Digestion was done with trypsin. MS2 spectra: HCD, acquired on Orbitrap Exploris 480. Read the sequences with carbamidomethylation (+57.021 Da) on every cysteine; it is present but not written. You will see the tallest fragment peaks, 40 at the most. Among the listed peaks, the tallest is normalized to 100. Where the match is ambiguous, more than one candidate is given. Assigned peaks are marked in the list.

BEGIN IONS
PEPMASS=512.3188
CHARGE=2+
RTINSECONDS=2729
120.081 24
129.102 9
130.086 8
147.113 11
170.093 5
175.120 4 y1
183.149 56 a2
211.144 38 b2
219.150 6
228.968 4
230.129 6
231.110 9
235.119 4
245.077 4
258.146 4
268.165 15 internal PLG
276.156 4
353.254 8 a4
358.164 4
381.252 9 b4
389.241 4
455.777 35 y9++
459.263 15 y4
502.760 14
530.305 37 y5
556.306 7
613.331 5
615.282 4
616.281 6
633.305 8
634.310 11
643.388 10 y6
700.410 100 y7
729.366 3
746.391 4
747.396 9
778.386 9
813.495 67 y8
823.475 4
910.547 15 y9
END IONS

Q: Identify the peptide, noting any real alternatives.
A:
1. LPLGIAQVGR (prob. 0.99)

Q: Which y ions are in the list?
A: y1, y4, y5, y6, y7, y8 and y9.

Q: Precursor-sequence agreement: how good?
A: The calculated value is m/z 512.3191, and the resulting error is -0.6 ppm.